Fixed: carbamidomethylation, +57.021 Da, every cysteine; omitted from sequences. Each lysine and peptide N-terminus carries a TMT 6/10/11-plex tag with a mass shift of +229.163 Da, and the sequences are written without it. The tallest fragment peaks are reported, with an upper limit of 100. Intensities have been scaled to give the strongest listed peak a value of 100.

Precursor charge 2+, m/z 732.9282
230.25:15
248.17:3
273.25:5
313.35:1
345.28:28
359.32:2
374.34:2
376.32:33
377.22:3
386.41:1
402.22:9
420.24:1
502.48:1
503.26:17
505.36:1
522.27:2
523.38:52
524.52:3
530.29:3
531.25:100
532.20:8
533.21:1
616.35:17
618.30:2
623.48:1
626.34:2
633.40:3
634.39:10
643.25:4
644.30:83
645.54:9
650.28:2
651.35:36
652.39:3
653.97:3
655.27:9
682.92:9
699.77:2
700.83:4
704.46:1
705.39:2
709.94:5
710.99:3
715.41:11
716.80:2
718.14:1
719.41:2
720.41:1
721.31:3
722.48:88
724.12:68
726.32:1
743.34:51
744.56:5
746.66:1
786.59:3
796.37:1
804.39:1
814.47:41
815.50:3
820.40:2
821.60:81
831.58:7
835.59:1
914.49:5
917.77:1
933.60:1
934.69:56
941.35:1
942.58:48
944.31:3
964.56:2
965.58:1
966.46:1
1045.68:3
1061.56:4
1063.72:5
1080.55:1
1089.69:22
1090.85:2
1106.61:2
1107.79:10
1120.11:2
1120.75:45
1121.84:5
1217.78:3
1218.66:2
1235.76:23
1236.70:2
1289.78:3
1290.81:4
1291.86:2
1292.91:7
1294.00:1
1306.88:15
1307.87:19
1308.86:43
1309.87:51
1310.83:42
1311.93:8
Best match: DGEIVAQFK (prob. 99%)
Modifications: only the fixed ones | Calculated mass: 1463.8390 Da | Error: +2.0 ppm | Share of listed intensity explained: 72% | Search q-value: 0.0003 | Source protein: ERBB-3 BINDING PROTEIN 1 (PAPYR_8289, A0ABQ8UAZ9) | Residues: 388-396 | Observed mass: 1463.842 Da | Residues the ladder does not order: none
Identified fragments: 376.32 -> y1 +K | 523.38 -> y2 +F | 651.35 -> y3 +Q | 722.48 -> y4 +A | 821.60 -> y5 +V | 934.69 -> y6 +I | 1063.72 -> y7 +E | 1120.75 -> y8 +G | 345.28 -> b1 +D | 402.22 -> b2 +G | 531.25 -> b3 +E | 644.30 -> b4 +I | 743.34 -> b5 +V | 814.47 -> b6 +A | 942.58 -> b7 +Q | 1089.69 -> b8 +F | 633.40 -> y3-H2O | 634.39 -> y3-NH3 | 1045.68 -> y7-H2O | 374.34 -> a2 | 503.26 -> a3 | 616.35 -> a4 | 715.41 -> a5 | 786.59 -> a6 | 914.49 -> a7 | 1061.56 -> a8 | 724.12 -> precursor-H2O(2+) | 377.22 -> y1 iso1 | 524.52 -> y2 iso1 | 532.20 -> b3 iso1 | 652.39 -> y3 iso1 | 815.50 -> b6 iso1 | 1090.85 -> b8 iso1 | 1121.84 -> y8 iso1

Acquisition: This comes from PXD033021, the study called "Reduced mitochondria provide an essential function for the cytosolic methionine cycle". Organism of origin: Paratrimastix pyriformis. Experimental condition: material: cells; tmt channels: differential centrifugation subcellular fractions (LOPIT). The protease used was trypsin. MS instrument: Orbitrap Fusion | fragmentation: CID. MS2 resolution: low (0.5 m/z tolerance).